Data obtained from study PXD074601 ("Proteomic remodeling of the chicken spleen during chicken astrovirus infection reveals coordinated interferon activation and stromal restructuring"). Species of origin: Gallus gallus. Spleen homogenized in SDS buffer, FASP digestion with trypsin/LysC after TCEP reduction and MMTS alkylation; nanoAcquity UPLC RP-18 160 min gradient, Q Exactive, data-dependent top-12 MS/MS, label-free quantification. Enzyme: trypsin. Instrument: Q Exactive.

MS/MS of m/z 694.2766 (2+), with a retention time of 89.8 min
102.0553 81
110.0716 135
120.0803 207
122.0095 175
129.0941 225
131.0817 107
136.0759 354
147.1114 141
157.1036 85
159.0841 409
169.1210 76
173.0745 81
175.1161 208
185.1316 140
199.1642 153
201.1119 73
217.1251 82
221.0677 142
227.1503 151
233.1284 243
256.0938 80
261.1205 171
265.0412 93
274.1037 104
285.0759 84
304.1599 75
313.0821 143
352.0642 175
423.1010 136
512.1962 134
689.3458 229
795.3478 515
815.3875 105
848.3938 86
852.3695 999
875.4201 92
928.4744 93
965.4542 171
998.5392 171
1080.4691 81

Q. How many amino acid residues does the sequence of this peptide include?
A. Length: 13 residues.

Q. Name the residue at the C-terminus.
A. Residue: arginine (R).

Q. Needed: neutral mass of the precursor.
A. 1386.539 Da. Working: subtract the proton mass 1.00728 from the m/z, then multiply by 2.

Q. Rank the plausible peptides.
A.
* ASC(mmts)DLGPSVSC(mmts)TR	0.99

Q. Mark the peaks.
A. 131.0817 (a2) | 175.1161 (y1) | 352.0642 (internal-SC(mmts)D) | 423.1010 (b4) | 512.1962 (y4) | 795.3478 (y7) | 852.3695 (y8) | 965.4542 (y9) | 1080.4691 (y10)

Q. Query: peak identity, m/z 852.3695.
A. The signal at m/z 852.3695 is annotated y8: the last 8 residues (GPSVSCTR), charge 1+.